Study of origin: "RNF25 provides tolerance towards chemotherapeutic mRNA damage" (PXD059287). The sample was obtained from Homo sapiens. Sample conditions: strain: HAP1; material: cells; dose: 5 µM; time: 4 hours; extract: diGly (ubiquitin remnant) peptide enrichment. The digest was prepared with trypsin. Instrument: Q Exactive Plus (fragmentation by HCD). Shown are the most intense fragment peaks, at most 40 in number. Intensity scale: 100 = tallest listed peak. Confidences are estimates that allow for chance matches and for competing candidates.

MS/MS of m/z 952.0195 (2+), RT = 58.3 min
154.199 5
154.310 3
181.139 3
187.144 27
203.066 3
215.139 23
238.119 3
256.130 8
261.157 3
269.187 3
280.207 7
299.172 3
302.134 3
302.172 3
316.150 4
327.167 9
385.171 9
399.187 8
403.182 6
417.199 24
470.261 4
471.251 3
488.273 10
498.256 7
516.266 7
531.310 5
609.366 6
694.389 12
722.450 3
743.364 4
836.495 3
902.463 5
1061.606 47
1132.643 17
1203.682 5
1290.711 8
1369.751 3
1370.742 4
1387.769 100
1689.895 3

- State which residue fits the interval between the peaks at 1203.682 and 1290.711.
  Here the gap is 87.029, a match for serine (S) with its residue mass of 87.032.

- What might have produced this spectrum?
  TLSDVPSAAPQNLSLEVR(+6.02) (confidence 99%)

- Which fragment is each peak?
  - y1, 181.139
- a2, 187.144
- int. SD, 203.066
- b2, 215.139
- int. PSA-H2O, 238.119
- int. PSA, 256.130
- y2, 280.207
- int. SDV, 302.134
- b3, 302.172
- int. LSD, 316.150
- int. PSAA, 327.167
- b4-H2O, 399.187
- b4, 417.199
- a5, 488.273
- b5-H2O, 498.256
- b5, 516.266
- y9++, 531.310
- y5, 609.366
- y13++, 694.389
- y6, 722.450
- y7, 836.495
- y9, 1061.606
- y10, 1132.643
- y11, 1203.682
- y12, 1290.711
- y13-H2O, 1369.751
- y13-NH3, 1370.742
- y13, 1387.769

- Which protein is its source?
  Neogenin (NEO1, Q92859), residues 628 to 645.

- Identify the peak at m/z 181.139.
  The ion at m/z 181.139 is y1, corresponding to the last residue (R), charge 1+.

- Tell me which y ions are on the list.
  y1, y2, y5, y6, y7, y9, y10, y11, y12 and y13.

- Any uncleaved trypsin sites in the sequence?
  Missed cleavages: none.